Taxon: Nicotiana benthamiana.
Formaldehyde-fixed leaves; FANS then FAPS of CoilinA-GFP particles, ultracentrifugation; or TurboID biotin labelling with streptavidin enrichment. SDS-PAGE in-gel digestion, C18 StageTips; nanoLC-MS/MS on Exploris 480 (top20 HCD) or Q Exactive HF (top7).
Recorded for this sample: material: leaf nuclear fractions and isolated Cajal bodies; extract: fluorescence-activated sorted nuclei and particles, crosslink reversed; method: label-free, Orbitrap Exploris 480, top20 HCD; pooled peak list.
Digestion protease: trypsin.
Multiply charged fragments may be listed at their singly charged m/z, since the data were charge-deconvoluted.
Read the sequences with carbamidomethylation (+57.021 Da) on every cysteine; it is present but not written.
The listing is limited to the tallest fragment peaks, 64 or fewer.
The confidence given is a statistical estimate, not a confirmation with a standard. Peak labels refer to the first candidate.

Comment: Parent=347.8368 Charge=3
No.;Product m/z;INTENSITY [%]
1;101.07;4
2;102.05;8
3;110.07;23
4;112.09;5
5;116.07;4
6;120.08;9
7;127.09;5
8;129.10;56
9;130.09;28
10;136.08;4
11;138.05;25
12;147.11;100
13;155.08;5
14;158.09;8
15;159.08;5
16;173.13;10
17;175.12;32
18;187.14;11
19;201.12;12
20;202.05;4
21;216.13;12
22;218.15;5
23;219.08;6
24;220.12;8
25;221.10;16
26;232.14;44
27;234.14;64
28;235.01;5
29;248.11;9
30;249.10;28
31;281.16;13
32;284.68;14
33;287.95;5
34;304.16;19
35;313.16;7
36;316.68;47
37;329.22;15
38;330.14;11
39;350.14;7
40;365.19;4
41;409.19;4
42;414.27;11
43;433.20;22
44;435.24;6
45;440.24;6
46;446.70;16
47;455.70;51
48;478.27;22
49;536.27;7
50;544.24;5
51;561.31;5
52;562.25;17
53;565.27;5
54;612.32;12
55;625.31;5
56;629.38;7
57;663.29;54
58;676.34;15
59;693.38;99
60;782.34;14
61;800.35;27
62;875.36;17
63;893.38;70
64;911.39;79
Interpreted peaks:
175.12,y1 +R
304.16,y2 +E
433.20,y3 +E
562.25,y4 +E
663.29,y5 +T
800.35,y6 +H
158.09,y1-NH3
544.24,y4-H2O
782.34,y6-H2O
911.39,y7-NH3
455.70,y7-H2O(2+)
101.07,immonium Q
102.05,immonium E
110.07,immonium H
112.09,immonium R-NH3
Ranking:
* LQHTEEER | 99%
Precursor error: -0.1 ppm
Matched intensity: 29%
Cleavages seen: 6 of 7
Precursor neutral mass: 1040.489 Da
Order not fixed by the main ion series: L1-Q2